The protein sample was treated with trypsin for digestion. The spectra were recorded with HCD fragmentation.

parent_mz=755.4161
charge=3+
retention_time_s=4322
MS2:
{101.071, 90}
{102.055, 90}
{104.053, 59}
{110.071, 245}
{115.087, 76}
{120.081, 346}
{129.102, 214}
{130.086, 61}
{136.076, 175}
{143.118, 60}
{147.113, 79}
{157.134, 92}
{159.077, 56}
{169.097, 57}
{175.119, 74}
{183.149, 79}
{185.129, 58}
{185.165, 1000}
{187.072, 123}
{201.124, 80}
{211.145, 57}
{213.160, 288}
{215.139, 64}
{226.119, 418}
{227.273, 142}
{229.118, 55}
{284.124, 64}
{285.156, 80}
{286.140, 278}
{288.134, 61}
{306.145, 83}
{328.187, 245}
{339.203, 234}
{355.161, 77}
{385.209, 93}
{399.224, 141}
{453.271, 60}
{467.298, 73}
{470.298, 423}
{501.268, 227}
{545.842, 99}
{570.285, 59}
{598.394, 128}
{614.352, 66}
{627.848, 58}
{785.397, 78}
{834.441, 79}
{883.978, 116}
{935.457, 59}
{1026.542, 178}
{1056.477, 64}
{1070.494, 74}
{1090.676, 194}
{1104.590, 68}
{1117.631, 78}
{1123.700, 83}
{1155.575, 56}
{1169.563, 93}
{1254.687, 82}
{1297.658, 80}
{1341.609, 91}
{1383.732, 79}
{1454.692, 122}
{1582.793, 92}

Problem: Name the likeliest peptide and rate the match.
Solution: LVDAVVNAVEHYNEIKPQLL
How sure: 99%
Close rivals: none found

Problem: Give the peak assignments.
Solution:
mz,ion
101.07,immonium Q
102.06,immonium E
110.07,immonium H
136.08,immonium Y
185.17,a2
213.16,b2
285.16,int VNA
286.14,int VDA
328.19,b3
339.20,int PQL
385.21,int VDAV
399.22,b4
453.27,y4-NH3
467.30,int IKPQ
470.30,y4
598.39,y5
627.85,y10++
834.44,y14++
883.98,y15++
1026.54,y18++
1117.63,y9
1254.69,y10
1383.73,y11

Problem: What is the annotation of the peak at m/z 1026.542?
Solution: m/z 1026.542 is assigned as y18++, that is, the last 18 residues (DAVVNAVEHYNEIKPQLL), charge 2+.

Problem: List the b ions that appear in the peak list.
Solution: b2, b3 and b4.

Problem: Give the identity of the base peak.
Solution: m/z 185.165 = a2; the first 2 residues (LV), charge 1+, minus CO.

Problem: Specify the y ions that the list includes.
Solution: y4, y5, y9, y10, y11, y14, y15 and y18.